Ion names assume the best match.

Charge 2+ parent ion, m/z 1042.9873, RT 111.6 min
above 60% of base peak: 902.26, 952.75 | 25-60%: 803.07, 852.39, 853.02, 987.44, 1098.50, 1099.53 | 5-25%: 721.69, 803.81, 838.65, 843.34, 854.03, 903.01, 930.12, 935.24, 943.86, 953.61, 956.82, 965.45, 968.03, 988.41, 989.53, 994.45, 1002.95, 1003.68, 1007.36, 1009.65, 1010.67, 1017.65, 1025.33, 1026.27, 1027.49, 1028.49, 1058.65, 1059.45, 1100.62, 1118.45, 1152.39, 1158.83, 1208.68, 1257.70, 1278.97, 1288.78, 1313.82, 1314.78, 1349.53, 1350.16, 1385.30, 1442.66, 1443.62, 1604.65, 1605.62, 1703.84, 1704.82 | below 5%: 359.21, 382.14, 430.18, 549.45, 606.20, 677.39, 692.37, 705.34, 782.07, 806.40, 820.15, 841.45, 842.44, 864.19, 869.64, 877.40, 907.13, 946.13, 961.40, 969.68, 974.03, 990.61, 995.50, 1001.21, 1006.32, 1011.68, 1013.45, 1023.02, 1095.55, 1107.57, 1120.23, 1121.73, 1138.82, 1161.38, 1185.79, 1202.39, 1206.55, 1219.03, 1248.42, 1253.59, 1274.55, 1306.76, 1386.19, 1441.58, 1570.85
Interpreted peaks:
- 382.14: y3+ +VTY
- 987.44: y8+
- 841.45: b4+
- 1027.49: b5+ +W
- 1098.50: b6+ +A
- 1441.58: b9+ +PDM
- 1604.65: b10+ +Y
- 1703.84: b11+ +V
- 692.37: b3-H2O+
- 988.41: y8+ isotope
- 1028.49: b5+ isotope
- 1099.53: b6+ isotope
- 1704.82: b11+ isotope
Sequence: [TMTpro]-EFEMWAPDMYVVTY
Confidence in the match: 0.85
Could also be: anything else [0.15]
PTMs: a TMTpro tag on the N-terminus | Formula: C92[13C]7H138N16[15N]2O27S2 | Precursor mass error: +0.2 ppm | Explained intensity: 19% | Bond coverage: 6 of 13 | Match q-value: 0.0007 | Source protein: Chromodomain-helicase-DNA-binding protein 4 (CHD4, Q14839) | Precursor neutral mass: 2083.960 Da

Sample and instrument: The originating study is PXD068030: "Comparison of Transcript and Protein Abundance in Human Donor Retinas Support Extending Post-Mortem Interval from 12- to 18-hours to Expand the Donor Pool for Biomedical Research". Sample origin: Homo sapiens. Recorded for this sample: material: retina (macular punch inferior to fovea); mixed in multiplex: post-mortem interval 12 h and 18 h, 7 donors; fraction: high pH fraction 25% acetonitrile. The proteins underwent trypsin digestion. The peptide ions were fragmented by CID; the mass spectrometer was Orbitrap Eclipse. MS2 resolution: low (0.5 m/z tolerance).